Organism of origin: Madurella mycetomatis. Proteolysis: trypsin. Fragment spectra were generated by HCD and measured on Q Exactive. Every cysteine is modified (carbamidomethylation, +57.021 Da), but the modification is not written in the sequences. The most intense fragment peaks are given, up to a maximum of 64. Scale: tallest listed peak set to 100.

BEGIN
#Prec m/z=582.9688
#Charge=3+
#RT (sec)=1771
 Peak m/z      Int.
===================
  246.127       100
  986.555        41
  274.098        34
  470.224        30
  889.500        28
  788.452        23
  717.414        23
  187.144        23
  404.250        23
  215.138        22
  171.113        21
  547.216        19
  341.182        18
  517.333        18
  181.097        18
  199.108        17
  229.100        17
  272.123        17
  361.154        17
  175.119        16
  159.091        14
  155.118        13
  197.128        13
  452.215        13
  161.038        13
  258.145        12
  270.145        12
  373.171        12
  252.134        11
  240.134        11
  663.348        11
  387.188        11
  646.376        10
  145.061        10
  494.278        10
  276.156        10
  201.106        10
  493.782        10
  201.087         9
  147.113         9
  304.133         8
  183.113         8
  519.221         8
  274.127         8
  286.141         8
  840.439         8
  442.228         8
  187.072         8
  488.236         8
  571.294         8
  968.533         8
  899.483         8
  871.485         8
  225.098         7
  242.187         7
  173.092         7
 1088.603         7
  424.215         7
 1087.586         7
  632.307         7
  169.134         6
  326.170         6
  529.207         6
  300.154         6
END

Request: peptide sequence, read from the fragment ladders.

The precursor sits at m/z 582.9688 with charge 3+, so the neutral mass is 1745.885 Da.

y ions in order from the C-terminus, measured from water plus a proton (19.018):
y1 147.113: +128.095 = K
y2 276.156: +129.043 = E
y3 404.250: +128.094 = K
y4 517.333: +113.083 = L/I
y5 646.376: +129.043 = E
y6 717.414: +71.038 = A
y7 788.452: +71.038 = A
y8 889.500: +101.048 = T
y9 986.555: +97.055 = P
y10 1087.586: +101.031 = T
Delta mass, final y ion to intact peptide (MH+): 659.31 = a gap, not read here

b series, read from the N-terminus, beginning at a proton (1.007):
b2 274.127: +273.120 = a gap that may be C(+57.02) + L/I, or S + W (this step gives no order)
b3 361.154: +87.027 = S
b ion 547.216: +186.062 = a gap that may be W, or A + D, or E + G (this step gives no order)

Joining the ladders at b 547.216 and y 1087.586: 113.10 = L/I

Reading, N- to C-terminus: [273.120 Da]S[186.062 Da]LTPTAAELKEK (unresolved stretches are given as masses). Leu and Ile weigh the same, so both are written L.

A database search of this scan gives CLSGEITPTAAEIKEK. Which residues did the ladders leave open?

273.120 = C[Carbamidomethyl]L (calculated 273.115)
186.062 = GE (calculated 186.064)
Peptide mass: 1745.887 Da (calculated).

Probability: 0.99
Ions assigned: internal SG 145.061, y_1 147.113, internal TP-CO 171.113, internal TA 173.092, internal TP-H2O 181.097, internal GE 187.072, internal IT-CO 187.144, internal IT-H2O 197.128, internal TP 199.108, internal AE 201.087, internal IT 215.138, internal IK 242.187, a_2 246.127, internal PTA-H2O 252.134, y_2-H2O 258.145, internal PTA 270.145, internal AAE 272.123, b_2 274.127, y_2 276.156, internal GEI 300.154, internal PTAA 341.182, b_3 361.154, internal TAAE 373.171, internal LSGE 387.188, y_3 404.250, internal PTAAE 470.224, y_9++ 493.782, y_4 517.333, a_5 519.221, b_5-H2O 529.207, b_5 547.216, y_5 646.376, y_6 717.414, y_7 788.452, y_8-H2O 871.485, y_8 889.500, y_9-H2O 968.533, y_9 986.555, y_10 1087.586